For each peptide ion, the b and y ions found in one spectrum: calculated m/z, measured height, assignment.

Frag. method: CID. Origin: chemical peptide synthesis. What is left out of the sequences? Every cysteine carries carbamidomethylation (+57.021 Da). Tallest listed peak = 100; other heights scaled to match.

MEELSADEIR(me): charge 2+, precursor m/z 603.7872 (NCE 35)
189.135	3	y1
261.090	31	b2
302.219	12	y2
352.682	1	y6^2
390.133	36	b3
409.224	2	y7^2
431.261	8	y3
473.746	7	y8^2
503.217	44	b4
538.267	4	y9^2
546.288	30	y4
590.249	16	b5
617.325	45	y5
661.286	10	b6
704.357	100	y6
776.313	5	b7
817.441	36	y7
905.356	6	b8
946.484	67	y8
1018.440	8	b9
1075.527	6	y9

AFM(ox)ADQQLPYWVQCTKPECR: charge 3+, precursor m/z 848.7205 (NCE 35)
335.150	3	y2
366.148	8	b3
437.185	6	b4
475.713	2	y7^2
539.742	3	y8^2
552.212	9	b5
561.245	10	y4
589.276	4	y9^2
680.271	9	b6
682.316	7	y10^2
689.340	1	y5
763.848	2	y11^2
790.388	7	y6
808.329	20	b7
812.374	100	y12^2
868.916	78	y13^2
921.413	24	b8
932.945	43	y14^2
950.418	1	y7
996.975	37	y15^2
1054.488	48	y16^2
1090.007	89	y17^2
1105.506	3	b18^2
1163.524	21	y18^2
1177.545	2	y9
1181.530	2	b10
1466.677	1	b12

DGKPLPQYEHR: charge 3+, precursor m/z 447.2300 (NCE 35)
156.593	5	y2^2
173.056	4	b2
175.119	4	y1
221.114	2	y3^2
301.151	5	b3
302.646	13	y4^2
304.674	8	b6^2
312.178	19	y2
366.675	10	y5^2
368.703	12	b7^2
398.203	25	b4
415.201	70	y6^2
441.220	73	y3
471.743	3	y7^2
511.287	45	b5
514.756	2	b9^2
520.270	100	y8^2
583.285	7	b10^2
584.317	7	y9^2
604.284	50	y4
608.340	5	b6
612.828	19	y10^2
732.342	6	y5
736.399	10	b7
829.395	12	y6
1028.505	1	b9

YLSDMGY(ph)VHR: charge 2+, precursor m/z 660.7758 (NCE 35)
277.155	20	b2
312.178	9	y2
356.152	2	y5^2
364.187	6	b3
411.246	18	y3
421.673	21	y6^2
479.214	21	b4
522.702	100	y8^2
579.244	20	y9^2
610.254	9	b5
654.276	10	y4
711.297	90	y5
842.338	42	y6
910.305	5	b7
957.365	23	y7
1009.374	3	b8
1044.397	71	y8
1146.433	7	b9
1157.481	1	y9

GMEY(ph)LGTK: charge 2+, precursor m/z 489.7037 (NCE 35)
147.113	1	y1
189.069	23	b2
248.160	4	y2
305.182	11	y3
318.112	7	b3
395.673	14	y6^2
418.266	12	y4
461.193	8	y7^2
561.141	8	b4
661.296	33	y5
674.226	7	b5
731.247	4	b6
790.338	100	y6
832.295	3	b7

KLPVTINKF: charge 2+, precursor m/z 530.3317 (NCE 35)
166.086	3	y1
219.657	2	b4^2
242.186	16	b2
261.158	1	y4^2
294.181	3	y2
339.239	2	b3
408.224	4	y3
409.742	21	y7^2
438.307	9	b4
447.792	12	b8^2
466.284	11	y8^2
521.308	20	y4
539.355	2	b5
622.356	9	y5
652.439	6	b6
721.424	3	y6
766.482	8	b7
818.477	100	y7
894.577	7	b8
931.561	15	y8

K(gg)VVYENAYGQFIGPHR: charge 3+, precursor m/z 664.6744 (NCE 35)
233.630	4	y4^2
290.172	4	y5^2
312.178	2	y2
342.214	16	b2
363.706	5	y6^2
367.198	1	b5^2
409.231	25	y3
424.219	3	b6^2
427.735	4	y7^2
441.282	21	b3
456.246	13	y8^2
459.738	11	b7^2
466.252	100	y4
537.778	20	y9^2
541.269	5	b8^2
569.780	4	b9^2
573.296	7	y10^2
579.336	54	y5
604.345	9	b4
630.318	16	y11^2
633.809	13	b10^2
694.839	10	y12^2
707.344	18	b11^2
726.405	36	y6
733.388	7	b5
763.886	8	b12^2
776.371	33	y13^2
792.396	7	b13^2
825.905	68	y14^2
840.923	1	b14^2
847.431	8	b6
854.463	12	y7
875.439	8	y15^2
909.452	18	b15^2
911.485	41	y8
918.468	31	b7
1074.548	10	y9
1081.531	9	b8
1138.553	4	b9
1145.585	2	y10
1266.611	5	b10
1413.680	3	b11

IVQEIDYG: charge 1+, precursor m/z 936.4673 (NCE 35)
341.218	2	b3
354.130	1	y3
470.261	11	b4
583.345	15	b5
596.256	2	y5
698.372	27	b6
724.315	7	y6
823.383	1	y7
861.435	100	b7

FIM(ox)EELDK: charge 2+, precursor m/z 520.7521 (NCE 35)
261.160	19	b2
262.140	7	y2
375.224	5	y3
408.195	10	b3
447.218	11	y7^2
504.266	6	y4
537.238	2	b4
633.309	19	y5
666.280	3	b5
779.364	5	b6
780.344	100	y6
893.428	4	y7
894.391	4	b7